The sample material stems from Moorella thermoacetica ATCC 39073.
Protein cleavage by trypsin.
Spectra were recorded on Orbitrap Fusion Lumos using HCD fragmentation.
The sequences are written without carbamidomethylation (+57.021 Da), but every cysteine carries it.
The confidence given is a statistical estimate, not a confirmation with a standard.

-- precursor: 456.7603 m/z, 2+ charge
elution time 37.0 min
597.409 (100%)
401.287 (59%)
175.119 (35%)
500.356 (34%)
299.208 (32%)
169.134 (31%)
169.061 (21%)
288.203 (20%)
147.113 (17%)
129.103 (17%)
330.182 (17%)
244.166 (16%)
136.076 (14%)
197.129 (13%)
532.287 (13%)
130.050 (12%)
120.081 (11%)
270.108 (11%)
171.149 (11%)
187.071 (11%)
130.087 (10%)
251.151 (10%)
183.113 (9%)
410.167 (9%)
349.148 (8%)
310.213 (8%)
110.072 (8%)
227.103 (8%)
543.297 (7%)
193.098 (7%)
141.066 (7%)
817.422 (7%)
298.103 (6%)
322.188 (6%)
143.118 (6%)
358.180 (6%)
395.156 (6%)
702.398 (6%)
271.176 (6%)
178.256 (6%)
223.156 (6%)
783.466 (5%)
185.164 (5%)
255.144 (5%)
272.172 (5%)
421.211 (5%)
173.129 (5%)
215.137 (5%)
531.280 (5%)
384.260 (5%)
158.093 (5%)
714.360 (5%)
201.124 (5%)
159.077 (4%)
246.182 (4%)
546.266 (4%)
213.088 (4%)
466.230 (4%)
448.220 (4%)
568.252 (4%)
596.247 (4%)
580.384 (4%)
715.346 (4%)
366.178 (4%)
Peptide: EGEPVLLR
Estimated confidence: 99%
Mods: none
Molecular formula: C40H69N11O13
Share of listed intensity explained: 55%
Measured neutral mass: 911.506 Da
Stretches of unproven order: none
Interpreted peaks:
* 158.093 = y1-NH3
* 159.077 = a2
* 169.061 = b2-H2O
* 169.134 = PV-CO internal
* 175.119 = y1
* 187.071 = b2
* 197.129 = PV internal
* 227.103 = EP internal
* 271.176 = y2-NH3
* 288.203 = y2
* 298.103 = b3-H2O
* 299.208 = y5^2+
* 310.213 = PVL internal
* 384.260 = y3-NH3
* 395.156 = b4-H2O
* 401.287 = y3
* 500.356 = y4
* 580.384 = y5-NH3
* 597.409 = y5
* 783.466 = y7